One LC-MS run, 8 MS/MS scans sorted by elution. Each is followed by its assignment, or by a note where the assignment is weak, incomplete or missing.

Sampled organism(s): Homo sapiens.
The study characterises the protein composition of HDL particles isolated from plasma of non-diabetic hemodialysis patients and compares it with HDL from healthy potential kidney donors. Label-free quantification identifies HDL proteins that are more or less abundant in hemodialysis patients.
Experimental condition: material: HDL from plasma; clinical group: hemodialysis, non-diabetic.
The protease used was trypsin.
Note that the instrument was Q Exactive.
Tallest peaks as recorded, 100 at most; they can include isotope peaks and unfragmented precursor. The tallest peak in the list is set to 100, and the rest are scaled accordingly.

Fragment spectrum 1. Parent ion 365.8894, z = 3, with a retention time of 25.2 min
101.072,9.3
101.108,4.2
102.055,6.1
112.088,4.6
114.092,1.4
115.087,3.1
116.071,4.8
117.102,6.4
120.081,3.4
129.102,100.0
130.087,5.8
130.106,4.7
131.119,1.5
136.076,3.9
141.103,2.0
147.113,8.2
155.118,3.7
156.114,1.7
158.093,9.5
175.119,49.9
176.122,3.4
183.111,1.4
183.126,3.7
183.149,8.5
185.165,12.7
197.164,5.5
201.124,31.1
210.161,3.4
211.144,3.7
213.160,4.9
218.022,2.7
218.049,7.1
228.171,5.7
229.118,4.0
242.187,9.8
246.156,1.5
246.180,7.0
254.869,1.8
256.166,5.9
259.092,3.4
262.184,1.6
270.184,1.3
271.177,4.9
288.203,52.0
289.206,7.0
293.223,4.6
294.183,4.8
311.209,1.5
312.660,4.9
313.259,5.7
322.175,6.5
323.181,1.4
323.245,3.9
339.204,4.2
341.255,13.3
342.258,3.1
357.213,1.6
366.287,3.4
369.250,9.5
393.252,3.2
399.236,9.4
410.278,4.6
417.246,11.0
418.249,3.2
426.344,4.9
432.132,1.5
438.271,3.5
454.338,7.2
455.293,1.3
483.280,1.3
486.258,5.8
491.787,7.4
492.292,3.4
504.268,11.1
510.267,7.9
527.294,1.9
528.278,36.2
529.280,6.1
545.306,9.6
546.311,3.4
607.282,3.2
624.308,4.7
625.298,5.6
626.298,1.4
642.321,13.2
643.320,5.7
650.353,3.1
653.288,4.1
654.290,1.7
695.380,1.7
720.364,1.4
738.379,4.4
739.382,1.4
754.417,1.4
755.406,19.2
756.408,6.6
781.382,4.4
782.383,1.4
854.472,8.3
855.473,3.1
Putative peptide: IKVLN(-17.03)QELR [medium]
Measured neutral mass: 1094.646 Da
Peak annotations:
ion	m/z
Q immonium	101.072
K immonium	101.108
E immonium	102.055
R-NH3 immonium	112.088
y1-NH3	158.093
y1	175.119
y1 13C	176.122
int VL-CO	185.165
int VL	213.160
int KV	228.171
b2	242.187
y2-NH3	271.177
y2	288.203
y2 13C	289.206
y5-H2O 2+	312.660
a3	313.259
b3-H2O	323.245
b3	341.255
b3 13C	342.258
y3-H2O	399.236
y3	417.246
y3 13C	418.249
a4	426.344
int KVLN(-17.03)	438.271
b4	454.338
y8-NH3 2+	483.280
y8 2+	491.787
y8 2+ 13C	492.292
y4-H2O	527.294
y4-NH3	528.278
y4-NH3 13C	529.280
y4	545.306
y4 13C	546.311
y5-H2O	624.308
y5-NH3	625.298
y5-NH3 13C	626.298
y5	642.321
y5 13C	643.320
y6-NH3	738.379
y6-NH3 13C	739.382
y6	755.406
y6 13C	756.408
y7	854.472
y7 13C	855.473

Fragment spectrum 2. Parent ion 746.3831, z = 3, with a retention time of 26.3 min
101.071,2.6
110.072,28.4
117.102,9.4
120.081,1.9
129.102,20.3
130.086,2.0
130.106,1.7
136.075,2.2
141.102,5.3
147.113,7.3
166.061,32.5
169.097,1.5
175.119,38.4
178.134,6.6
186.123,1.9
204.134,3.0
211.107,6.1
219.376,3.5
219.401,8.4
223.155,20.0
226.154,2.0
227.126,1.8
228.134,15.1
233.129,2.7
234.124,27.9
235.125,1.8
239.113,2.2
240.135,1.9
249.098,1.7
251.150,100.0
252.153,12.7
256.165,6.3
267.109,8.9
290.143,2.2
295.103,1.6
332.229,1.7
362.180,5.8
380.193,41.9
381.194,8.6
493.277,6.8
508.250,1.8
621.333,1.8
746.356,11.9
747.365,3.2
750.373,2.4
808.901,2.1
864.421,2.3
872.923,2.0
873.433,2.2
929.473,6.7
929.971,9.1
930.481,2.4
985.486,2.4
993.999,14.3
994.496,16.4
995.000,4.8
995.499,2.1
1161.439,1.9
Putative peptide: LHELQEK(+57.02)LSPLGEEMRDR [very low]; or LHELQEKLSPLGE(+57.02)EMRDR [very low]; or LHELQEKLSPLGEE(+57.02)MRDR [very low]
The fragments leave the site open.
Measured neutral mass: 2236.127 Da
Peak annotations (best match):
ion	m/z
Q immonium	101.071
H immonium	110.072
y1	175.119
a2	223.155
int HE-CO	239.113
int HE-H2O	249.098
b2	251.150
b2 13C	252.153
int HE	267.109
y2	290.143
b3-H2O	362.180
b3	380.193
b3 13C	381.194
b4	493.277
int HELQ	508.250
b5	621.333
b6	750.373
y13 2+	808.901
y14-NH3 2+	864.421
y14 2+	872.923
y15 2+	929.473
y15 2+ 13C	929.971
y15 2+ 13C2	930.481
y16-NH3 2+	985.486
y16 2+	993.999
y16 2+ 13C	994.496
y16 2+ 13C2	995.000
y16 2+ 13C3	995.499

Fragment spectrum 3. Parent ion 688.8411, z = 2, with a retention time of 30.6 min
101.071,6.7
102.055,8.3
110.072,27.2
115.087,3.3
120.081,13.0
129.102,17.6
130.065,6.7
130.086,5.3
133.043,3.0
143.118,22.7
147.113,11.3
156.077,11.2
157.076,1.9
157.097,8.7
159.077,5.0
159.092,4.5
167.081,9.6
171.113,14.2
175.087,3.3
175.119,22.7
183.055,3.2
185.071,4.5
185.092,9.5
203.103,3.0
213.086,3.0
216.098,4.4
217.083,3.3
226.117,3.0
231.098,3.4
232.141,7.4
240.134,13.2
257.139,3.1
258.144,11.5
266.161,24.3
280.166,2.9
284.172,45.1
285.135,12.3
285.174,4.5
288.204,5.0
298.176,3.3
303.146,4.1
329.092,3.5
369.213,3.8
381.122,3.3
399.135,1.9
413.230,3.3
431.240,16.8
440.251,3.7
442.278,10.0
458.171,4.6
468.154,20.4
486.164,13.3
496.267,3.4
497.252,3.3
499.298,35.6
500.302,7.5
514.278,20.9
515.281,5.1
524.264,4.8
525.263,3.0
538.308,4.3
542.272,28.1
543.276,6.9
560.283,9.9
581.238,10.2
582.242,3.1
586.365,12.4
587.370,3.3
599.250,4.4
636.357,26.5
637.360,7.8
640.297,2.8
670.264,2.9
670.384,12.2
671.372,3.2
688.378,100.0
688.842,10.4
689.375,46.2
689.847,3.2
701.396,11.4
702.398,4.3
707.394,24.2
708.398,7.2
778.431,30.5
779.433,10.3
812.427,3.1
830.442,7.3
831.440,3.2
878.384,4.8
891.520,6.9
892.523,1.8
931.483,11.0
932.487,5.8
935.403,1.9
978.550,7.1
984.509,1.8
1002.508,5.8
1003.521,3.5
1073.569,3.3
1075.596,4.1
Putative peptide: C(+39.99)ASPSLAAHGPLGR [medium]
Measured neutral mass: 1375.668 Da
Peak annotations:
ion	m/z
H immonium	110.072
y1	175.119
y2	232.141
int PSL-H2O	280.166
int PSL	298.176
int PSLA	369.213
b4-H2O	381.122
b4	399.135
int PSLAA	440.251
y4	442.278
a5	458.171
b5-H2O	468.154
b5	486.164
y5	499.298
y5 13C	500.302
y11 2+	538.308
b6-H2O	581.238
b6-H2O 13C	582.242
b6	599.250
y6	636.357
y6 13C	637.360
parent 2+	688.842
y7	707.394
y7 13C	708.398
y8	778.431
y8 13C	779.433
b9	878.384
y9	891.520
y9 13C	892.523
b10	935.403
y10	978.550
y11	1075.596

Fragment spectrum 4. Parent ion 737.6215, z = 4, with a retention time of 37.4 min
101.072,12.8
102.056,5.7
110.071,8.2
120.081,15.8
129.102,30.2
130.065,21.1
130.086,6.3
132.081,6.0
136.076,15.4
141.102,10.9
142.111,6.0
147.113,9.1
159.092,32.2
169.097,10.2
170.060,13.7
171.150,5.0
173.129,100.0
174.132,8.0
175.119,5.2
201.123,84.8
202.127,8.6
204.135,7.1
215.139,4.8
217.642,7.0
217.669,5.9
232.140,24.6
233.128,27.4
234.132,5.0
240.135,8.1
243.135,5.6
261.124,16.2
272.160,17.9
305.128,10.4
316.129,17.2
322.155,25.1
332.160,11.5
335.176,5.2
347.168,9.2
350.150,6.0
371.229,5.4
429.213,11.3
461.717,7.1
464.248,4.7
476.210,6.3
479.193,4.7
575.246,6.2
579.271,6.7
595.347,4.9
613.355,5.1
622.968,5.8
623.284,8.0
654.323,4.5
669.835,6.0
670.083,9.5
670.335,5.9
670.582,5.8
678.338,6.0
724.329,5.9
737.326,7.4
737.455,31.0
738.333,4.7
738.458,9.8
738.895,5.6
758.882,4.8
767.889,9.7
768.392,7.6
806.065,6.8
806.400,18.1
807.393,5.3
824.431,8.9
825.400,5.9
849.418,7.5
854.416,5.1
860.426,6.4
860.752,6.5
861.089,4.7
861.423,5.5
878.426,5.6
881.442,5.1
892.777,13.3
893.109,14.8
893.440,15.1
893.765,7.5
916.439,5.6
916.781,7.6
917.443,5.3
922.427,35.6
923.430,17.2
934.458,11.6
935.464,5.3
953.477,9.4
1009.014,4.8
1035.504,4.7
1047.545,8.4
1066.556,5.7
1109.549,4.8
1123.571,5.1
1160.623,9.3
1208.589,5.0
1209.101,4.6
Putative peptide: SLAPYAQDTQEKLNH(+57.02)QLEGLTFQMK [very low]; or SLAPYAQDTQEK(+57.02)LNHQLEGLTFQMK [very low]; or SLAPYAQDTQE(+57.02)KLNHQLEGLTFQMK [very low]; or SLAPYAQD(+57.02)TQEKLNHQLEGLTFQMK [very low]
The fragments leave the site open.
Measured neutral mass: 2946.457 Da
Peak annotations (best match):
ion	m/z
Q immonium	101.072
E immonium	102.056
H immonium	110.071
F immonium	120.081
y1-H2O	129.102
y1-NH3	130.086
Y immonium	136.076
y1	147.113
a2	173.129
a2 13C	174.132
b2	201.123
b2 13C	202.127
y2-NH3	261.124
b3	272.160
int APY	332.160
int EKL	371.229
int PYAQD	575.246
y5	654.323
y22 4+	669.835
y22 4+ 13C	670.083
y22 4+ 13C2	670.335
y22 4+ 13C3	670.582
y20 3+	806.065
y20 3+ 13C	806.400
y7	824.431
y21 3+	860.426
y21 3+ 13C	860.752
y21 3+ 13C2	861.089
y21 3+ 13C3	861.423
y22 3+	892.777
y22 3+ 13C	893.109
y22 3+ 13C2	893.440
y23 3+	916.439
y23 3+ 13C	916.781
b24 3+	934.458
y8	953.477
y9	1066.556
y20 2+	1208.589
y20 2+ 13C	1209.101

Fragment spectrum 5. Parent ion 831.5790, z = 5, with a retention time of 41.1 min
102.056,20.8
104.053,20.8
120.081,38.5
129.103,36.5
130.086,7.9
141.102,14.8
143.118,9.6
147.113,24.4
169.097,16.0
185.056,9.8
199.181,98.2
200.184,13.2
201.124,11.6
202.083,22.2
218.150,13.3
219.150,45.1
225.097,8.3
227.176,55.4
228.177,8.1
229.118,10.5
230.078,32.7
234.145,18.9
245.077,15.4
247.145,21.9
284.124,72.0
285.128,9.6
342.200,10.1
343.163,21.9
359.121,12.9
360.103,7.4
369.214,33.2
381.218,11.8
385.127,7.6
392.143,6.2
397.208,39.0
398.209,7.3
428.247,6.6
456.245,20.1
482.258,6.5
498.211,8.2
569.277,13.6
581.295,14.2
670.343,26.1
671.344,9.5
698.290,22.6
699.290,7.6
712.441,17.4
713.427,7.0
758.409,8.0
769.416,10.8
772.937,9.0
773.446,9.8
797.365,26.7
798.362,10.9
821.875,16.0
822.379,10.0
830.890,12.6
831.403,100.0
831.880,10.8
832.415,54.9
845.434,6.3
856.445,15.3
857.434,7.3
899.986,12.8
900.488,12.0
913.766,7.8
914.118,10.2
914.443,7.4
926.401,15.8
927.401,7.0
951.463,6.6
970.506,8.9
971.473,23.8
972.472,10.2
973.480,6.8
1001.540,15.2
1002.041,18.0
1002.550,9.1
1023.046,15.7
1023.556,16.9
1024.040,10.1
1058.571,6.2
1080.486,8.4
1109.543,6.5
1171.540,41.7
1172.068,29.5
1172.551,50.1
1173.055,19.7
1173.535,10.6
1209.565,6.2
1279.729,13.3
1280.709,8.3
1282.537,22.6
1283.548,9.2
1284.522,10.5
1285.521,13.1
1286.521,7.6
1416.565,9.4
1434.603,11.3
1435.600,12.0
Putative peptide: SHC(+57.02)IAEVENDEMPADLPSLAADFVESKDVC(+57.02)KN(+0.98)YAEAK [medium]
Measured neutral mass: 4152.859 Da
Peak annotations:
ion	m/z
E immonium	102.056
M immonium	104.053
F immonium	120.081
y1-H2O	129.103
y1-NH3	130.086
y1	147.113
y2-NH3	201.124
y2	218.150
b2	225.097
b3	385.127
b4	498.211
y5	581.295
b6	698.290
b6 13C	699.290
b7	797.365
b7 13C	798.362
y25 3+	913.766
b8	926.401
b8 13C	927.401
y21 2+	1172.068
b11	1284.522
b11 13C	1285.521
b11 13C2	1286.521

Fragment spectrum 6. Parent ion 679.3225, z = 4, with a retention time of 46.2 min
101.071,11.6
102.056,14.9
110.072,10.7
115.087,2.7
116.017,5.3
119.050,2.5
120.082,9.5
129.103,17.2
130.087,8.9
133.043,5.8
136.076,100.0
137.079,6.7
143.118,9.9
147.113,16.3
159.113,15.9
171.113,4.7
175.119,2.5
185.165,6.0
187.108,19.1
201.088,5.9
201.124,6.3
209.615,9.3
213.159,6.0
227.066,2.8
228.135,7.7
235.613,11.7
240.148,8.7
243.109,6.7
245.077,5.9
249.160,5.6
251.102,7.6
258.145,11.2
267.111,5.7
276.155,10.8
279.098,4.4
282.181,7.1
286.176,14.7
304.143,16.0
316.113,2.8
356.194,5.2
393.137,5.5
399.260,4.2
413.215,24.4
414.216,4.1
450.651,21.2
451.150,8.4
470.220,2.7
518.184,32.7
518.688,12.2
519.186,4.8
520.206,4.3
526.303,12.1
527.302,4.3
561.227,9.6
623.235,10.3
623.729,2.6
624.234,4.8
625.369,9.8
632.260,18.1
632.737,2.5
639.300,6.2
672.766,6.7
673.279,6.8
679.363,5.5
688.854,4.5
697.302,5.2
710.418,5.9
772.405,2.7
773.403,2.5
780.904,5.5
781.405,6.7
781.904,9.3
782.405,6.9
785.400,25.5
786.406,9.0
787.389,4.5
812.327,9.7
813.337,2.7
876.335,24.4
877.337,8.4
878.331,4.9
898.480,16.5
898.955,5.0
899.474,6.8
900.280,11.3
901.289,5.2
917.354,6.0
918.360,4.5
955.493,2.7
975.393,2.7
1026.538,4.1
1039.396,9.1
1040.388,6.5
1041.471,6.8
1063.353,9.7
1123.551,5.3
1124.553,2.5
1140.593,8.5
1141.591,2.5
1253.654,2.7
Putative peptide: RM(+15.99)PC(+57.02)AEDYLSVVLNQLC(+57.02)VLHEK with an aluminium ion in place of three protons (+23.958 Da); the site is not settled [fairly high]
Species: Homo sapiens | Measured neutral mass: 2713.261 Da
Peak annotations:
ion	m/z
Q immonium	101.071
E immonium	102.056
H immonium	110.072
y1-H2O	129.103
y1-NH3	130.087
C(cam) immonium	133.043
Y immonium	136.076
Y immonium 13C	137.079
y1	147.113
int SV-CO	159.113
int VL-CO	185.165
int SV	187.108
int AE	201.088
int LS	201.124
int VL	213.159
int LN	228.135
b2-CH4SO	240.148
int NQ	243.109
y2-H2O	258.145
int HE	267.111
y2	276.155
int SVV	286.176
b2	304.143
int LNQ	356.194
int LSVV	399.260
y3	413.215
y3 13C	414.216
b7 2+	450.651
b7 2+ 13C	451.150
y4	526.303
y4 13C	527.302
b4	561.227
b10-H2O 2+	623.235
y5	625.369
b5	632.260
b11-H2O 2+	672.766
y6	785.400
y6 13C	786.406
y7	898.480
b7	900.280
b7 13C	901.289
y8	1026.538
b8	1063.353
y9-NH3	1123.551
y9-NH3 13C	1124.553
y9	1140.593
y9 13C	1141.591
y10	1253.654

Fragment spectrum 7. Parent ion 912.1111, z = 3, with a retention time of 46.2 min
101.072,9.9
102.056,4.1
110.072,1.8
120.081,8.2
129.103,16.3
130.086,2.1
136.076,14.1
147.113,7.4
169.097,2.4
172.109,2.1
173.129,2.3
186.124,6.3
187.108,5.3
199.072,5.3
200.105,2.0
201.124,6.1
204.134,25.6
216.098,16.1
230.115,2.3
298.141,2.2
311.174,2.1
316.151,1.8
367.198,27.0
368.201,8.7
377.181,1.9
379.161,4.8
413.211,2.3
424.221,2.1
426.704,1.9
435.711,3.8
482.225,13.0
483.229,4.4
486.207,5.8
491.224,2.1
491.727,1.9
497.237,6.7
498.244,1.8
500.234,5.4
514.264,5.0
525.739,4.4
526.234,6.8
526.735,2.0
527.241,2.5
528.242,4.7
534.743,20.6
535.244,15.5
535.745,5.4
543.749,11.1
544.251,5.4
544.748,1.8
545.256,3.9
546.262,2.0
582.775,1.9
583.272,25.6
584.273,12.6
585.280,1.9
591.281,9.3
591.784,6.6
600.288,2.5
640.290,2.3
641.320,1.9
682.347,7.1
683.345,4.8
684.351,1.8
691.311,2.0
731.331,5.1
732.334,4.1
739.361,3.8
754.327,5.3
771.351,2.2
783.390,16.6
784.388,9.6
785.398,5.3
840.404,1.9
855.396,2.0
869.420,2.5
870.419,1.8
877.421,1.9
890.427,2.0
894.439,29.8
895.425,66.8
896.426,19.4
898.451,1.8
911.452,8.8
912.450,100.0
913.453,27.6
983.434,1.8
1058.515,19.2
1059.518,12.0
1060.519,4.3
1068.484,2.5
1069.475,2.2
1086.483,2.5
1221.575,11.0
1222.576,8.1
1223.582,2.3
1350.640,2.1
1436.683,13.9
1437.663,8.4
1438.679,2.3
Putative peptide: QAKE(+57.02)PC(+57.02)VESLVSQYFQTVTDYGK [very low]; or QAK(+57.02)EPC(+57.02)VESLVSQYFQTVTDYGK [very low]
The fragments leave the site open.
Measured neutral mass: 2733.311 Da
Peak annotations (best match):
ion	m/z
a1	101.072
E immonium	102.056
F immonium	120.081
y1-H2O	129.103
y1-NH3	130.086
Y immonium	136.076
y1	147.113
a2	172.109
int SL-CO	173.129
y2-H2O	186.124
y2-NH3	187.108
b2	200.105
int SL	201.124
y2	204.134
int SQ	216.098
int QT	230.115
int VES-H2O	298.141
b3-NH3	311.174
int VES	316.151
y3	367.198
y3 13C	368.201
int FQT	377.181
int SQY	379.161
b7-H2O 2+	426.704
b7 2+	435.711
y4	482.225
y4 13C	483.229
b8-H2O 2+	491.224
b8-H2O 2+ 13C	491.727
b4-NH3	497.237
b4-NH3 13C	498.244
b8 2+	500.234
b4	514.264
int SQYF	526.234
int SQYF 13C	527.241
b9-H2O 2+	534.743
b9-H2O 2+ 13C	535.244
b9-H2O 2+ 13C2	535.745
b9 2+	543.749
b9 2+ 13C	544.251
b9 2+ 13C2	544.748
y5	583.272
y5 13C	584.273
y5 13C2	585.280
b10-H2O 2+	591.281
b10-H2O 2+ 13C	591.784
b10 2+	600.288
b11-NH3 2+	641.320
y6	682.347
y6 13C	683.345
y6 13C2	684.351
b6-NH3	754.327
b6	771.351
y7	783.390
y7 13C	784.388
y7 13C2	785.398
y22 3+	869.420
y9	1058.515
y9 13C	1059.518
y9 13C2	1060.519
b9-H2O	1068.484
b9	1086.483
y10	1221.575
y10 13C	1222.576
y10 13C2	1223.582
y12	1436.683

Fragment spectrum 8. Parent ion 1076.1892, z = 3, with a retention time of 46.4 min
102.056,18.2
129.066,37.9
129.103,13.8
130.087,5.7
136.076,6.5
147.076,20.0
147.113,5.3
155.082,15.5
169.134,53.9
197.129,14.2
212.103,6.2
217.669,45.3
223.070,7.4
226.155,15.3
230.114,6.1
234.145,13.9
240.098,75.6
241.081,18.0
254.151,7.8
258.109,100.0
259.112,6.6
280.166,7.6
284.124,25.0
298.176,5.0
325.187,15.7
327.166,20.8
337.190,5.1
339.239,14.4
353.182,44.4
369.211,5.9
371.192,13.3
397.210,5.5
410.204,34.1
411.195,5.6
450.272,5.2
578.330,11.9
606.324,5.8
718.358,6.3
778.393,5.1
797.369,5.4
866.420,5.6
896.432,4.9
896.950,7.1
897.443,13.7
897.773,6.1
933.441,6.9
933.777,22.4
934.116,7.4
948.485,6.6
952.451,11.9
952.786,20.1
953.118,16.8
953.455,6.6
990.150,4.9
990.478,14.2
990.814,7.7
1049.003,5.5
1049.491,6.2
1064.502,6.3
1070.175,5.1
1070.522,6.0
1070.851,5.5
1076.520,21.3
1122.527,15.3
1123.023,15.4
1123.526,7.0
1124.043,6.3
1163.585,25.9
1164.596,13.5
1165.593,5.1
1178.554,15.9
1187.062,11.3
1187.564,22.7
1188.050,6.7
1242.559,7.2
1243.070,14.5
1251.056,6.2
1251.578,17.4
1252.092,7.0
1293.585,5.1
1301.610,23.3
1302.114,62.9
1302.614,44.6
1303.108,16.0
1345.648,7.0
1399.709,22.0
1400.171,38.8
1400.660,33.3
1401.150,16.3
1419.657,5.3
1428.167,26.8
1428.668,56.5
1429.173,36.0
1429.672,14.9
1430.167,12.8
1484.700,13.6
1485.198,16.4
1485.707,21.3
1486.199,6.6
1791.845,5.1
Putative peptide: EQLGPVTQEFWDN(-17.03)LEKETASLRQEMHK [very low]; or EQLGPVTQEFWDNLEKETASLRQ(-17.03)EMHK [very low]
The fragments leave the site open.
Measured neutral mass: 3225.546 Da
Peak annotations (best match):
ion	m/z
a1	102.056
y1-H2O	129.103
y1-NH3	130.087
y1	147.113
int GP	155.082
int PV-CO	169.134
int PV	197.129
a2	230.114
b2-H2O	240.098
b2-NH3	241.081
int GPV	254.151
b2	258.109
b2 13C	259.112
int PVT-H2O	280.166
int PVT	298.176
b3-H2O	353.182
b3	371.192
b4-H2O	410.204
b4-NH3	411.195
b6-H2O	606.324
y24 3+	952.786
y24 3+ 13C	953.118
y24 3+ 13C2	953.455
y17 2+	1049.491
b18 2+	1064.502
parent-H2O 3+	1070.175
y19-H2O 2+	1178.554
y19 2+	1187.564
y20-NH3 2+	1243.070
y20 2+	1251.578
y21 2+	1302.114
y21 2+ 13C	1302.614
y21 2+ 13C2	1303.108
y23 2+	1400.171
y24-H2O 2+	1419.657
y24 2+	1428.668
y24 2+ 13C	1429.173
y24 2+ 13C2	1429.672
y24 2+ 13C3	1430.167